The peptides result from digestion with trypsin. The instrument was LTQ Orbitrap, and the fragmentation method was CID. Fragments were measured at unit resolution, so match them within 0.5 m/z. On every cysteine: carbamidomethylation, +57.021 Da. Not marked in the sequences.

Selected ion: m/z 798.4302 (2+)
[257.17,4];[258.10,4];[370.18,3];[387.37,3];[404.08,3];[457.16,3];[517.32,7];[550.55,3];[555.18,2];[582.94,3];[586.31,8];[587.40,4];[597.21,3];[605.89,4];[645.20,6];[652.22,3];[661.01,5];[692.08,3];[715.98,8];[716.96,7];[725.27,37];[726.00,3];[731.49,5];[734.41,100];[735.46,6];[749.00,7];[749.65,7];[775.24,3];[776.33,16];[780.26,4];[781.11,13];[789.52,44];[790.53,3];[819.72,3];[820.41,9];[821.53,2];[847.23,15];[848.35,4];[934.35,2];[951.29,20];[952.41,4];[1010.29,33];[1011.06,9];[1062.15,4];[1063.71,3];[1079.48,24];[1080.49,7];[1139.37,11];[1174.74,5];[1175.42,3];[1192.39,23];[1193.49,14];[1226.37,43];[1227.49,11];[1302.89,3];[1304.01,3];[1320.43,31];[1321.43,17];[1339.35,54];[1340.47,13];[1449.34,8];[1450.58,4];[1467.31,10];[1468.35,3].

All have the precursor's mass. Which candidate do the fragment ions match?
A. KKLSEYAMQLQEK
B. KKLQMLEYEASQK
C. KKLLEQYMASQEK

Candidate A, KKLSEYAMQLQEK. How many b and y ions does each candidate match? 25 for A, 11 for B and 14 for C.

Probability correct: 99%
Peaks accounted for: 257.17 -> b2, 258.10 -> y2-H2O, 370.18 -> b3, 404.08 -> y3, 457.16 -> b4, 586.31 -> b5, 645.20 -> y5, 725.27 -> b12++ or y12-H2O++, 734.41 -> y12++, 776.33 -> y6, 789.52 -> prec-H2O++, 820.41 -> b7, 821.53 -> b7 13C, 847.23 -> y7, 848.35 -> y7 13C, 934.35 -> b8-NH3, 951.29 -> b8, 952.41 -> b8 13C, 1010.29 -> y8, 1079.48 -> b9, 1080.49 -> b9 13C, 1139.37 -> y9, 1175.42 -> b10-NH3, 1192.39 -> b10, 1193.49 -> b10 13C, 1226.37 -> y10, 1227.49 -> y10 13C, 1320.43 -> b11, 1321.43 -> b11 13C, 1339.35 -> y11, 1340.47 -> y11 13C, 1467.31 -> y12, 1468.35 -> y12 13C